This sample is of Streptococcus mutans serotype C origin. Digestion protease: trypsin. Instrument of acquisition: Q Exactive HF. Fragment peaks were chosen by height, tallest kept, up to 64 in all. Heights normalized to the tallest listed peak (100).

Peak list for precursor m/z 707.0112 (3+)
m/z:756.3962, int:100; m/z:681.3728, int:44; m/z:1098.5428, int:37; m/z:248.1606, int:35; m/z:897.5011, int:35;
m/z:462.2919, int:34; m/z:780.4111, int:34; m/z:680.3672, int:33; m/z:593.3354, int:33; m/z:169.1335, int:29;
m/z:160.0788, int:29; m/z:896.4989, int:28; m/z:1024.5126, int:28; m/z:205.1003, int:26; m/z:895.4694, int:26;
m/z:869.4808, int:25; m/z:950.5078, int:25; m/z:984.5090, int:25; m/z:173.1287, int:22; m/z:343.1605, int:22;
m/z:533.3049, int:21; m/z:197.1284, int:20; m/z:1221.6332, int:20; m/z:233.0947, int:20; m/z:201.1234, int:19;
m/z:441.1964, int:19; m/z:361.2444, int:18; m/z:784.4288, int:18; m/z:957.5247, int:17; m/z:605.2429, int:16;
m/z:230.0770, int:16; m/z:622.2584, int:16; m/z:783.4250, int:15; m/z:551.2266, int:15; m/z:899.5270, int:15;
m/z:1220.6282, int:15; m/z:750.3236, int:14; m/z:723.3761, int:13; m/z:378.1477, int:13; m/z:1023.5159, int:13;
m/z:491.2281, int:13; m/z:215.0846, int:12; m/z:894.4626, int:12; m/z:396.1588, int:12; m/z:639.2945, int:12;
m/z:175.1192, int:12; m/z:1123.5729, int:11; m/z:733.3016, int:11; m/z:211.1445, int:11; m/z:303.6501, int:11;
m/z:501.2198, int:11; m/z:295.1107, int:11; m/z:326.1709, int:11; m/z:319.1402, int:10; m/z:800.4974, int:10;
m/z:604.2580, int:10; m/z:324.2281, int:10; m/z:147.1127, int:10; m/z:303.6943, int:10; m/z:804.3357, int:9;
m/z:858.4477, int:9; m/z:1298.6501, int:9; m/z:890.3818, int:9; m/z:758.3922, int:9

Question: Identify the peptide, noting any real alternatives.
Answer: MTFGNAQASLNDIYMTLTK
Estimated confidence: 99%

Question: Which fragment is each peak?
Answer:
  147.1127 y1
  248.1606 y2
  361.2444 y3
  462.2919 y4
  593.3354 y5
  756.3962 y6
  869.4808 y7
  984.5090 y8
  1098.5428 y9
  1298.6501 y11
  233.0947 b2
  551.2266 b5
  622.2584 b6
  750.3236 b7
  215.0846 b2-H2O
  604.2580 b6-H2O
  605.2429 b6-NH3
  733.3016 b7-NH3
  804.3357 b8-NH3
  890.3818 b9-H2O
  205.1003 a2
  319.1402 FGN internal
  343.1605 LND internal
  378.1477 YMT-H2O internal
  396.1588 YMT internal